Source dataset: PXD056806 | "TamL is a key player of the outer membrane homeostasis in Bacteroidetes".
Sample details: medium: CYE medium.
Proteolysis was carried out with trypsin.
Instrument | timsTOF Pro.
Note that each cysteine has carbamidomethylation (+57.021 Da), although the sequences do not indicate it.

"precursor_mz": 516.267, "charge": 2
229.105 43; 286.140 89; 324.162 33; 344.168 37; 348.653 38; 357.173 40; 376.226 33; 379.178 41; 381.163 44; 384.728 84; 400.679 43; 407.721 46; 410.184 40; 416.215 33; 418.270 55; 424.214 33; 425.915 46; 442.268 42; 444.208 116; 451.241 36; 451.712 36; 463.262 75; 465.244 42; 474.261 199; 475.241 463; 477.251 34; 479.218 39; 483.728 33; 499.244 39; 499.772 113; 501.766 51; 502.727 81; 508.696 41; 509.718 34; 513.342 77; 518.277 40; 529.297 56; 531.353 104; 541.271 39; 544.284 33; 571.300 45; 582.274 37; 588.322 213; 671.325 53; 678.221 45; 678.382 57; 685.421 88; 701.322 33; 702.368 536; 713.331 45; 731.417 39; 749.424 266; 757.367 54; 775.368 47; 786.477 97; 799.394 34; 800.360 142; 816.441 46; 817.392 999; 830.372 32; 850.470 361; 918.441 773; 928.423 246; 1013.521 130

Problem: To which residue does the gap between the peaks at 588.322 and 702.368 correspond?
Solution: The gap comes to 114.046. The residue that fits is asparagine (N), residue mass 114.043.

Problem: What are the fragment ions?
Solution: y3 (475.24) | y4 (588.32) | y5 (702.37) | y6 (817.39) | y7 (918.44) | b4 (444.21) | y2-NH3 (344.17) | y4-NH3 (571.30) | y6-H2O (799.39) | y6-NH3 (800.36) | a4 (416.22)

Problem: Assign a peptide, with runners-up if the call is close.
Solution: LTDNINWR
P(correct): 99%

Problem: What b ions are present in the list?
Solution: b4.

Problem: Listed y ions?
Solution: y3, y4, y5, y6 and y7.

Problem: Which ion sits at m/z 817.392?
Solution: The ion at m/z 817.392 is y6, corresponding to the last 6 residues (DNINWR), charge 1+.